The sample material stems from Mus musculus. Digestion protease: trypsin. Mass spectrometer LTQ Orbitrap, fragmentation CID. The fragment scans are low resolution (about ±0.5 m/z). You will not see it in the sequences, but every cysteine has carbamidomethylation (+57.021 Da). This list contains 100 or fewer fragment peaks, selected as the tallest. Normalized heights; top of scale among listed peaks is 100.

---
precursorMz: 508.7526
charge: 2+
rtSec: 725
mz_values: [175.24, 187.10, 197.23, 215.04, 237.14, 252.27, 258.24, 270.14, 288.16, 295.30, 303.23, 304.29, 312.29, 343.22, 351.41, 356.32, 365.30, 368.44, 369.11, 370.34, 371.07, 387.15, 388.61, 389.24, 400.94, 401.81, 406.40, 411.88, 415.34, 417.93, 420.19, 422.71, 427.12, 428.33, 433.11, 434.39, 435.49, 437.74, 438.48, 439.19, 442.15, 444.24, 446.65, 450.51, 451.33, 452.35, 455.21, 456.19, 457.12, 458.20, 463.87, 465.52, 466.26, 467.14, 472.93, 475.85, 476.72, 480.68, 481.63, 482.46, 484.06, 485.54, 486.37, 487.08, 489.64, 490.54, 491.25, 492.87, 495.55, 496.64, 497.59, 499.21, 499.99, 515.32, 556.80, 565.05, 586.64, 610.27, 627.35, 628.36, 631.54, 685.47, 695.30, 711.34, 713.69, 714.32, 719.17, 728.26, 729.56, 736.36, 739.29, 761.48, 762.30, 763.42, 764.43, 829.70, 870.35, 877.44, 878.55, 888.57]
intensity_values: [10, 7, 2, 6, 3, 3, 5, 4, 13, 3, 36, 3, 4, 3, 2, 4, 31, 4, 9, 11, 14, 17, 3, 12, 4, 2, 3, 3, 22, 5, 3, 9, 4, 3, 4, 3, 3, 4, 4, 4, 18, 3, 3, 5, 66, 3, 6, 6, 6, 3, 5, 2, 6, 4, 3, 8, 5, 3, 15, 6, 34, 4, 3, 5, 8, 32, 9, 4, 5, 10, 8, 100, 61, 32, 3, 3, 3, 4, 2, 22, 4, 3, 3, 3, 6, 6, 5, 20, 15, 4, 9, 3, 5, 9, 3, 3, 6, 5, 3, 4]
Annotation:
- y2+, 303.23
- y4+, 515.32
- y5+, 628.36
- y6+, 729.56
- y6++, 365.30
- y7++, 422.71
- y8++, 451.33
- b3+, 288.16
- b4+, 389.24
- b7+, 714.32
- b8+, 870.35
- b3-H2O+, 270.14
- b4-H2O+, 371.07
Possible sequences:
1. DGDTLPDRK | 99%
Mods: none
Molecular formula: C41H69N13O17
Intensity explained: 28%
Cleavages seen: 7 of 8
Protein match: Voltage-dependent T-type calcium channel subunit alpha (Cacna1g, Q5SUF7)
Location: 896-904
Organism: Mus musculus
Measured neutral mass: 1015.491 Da
Order not shown by the fragments: P6-D7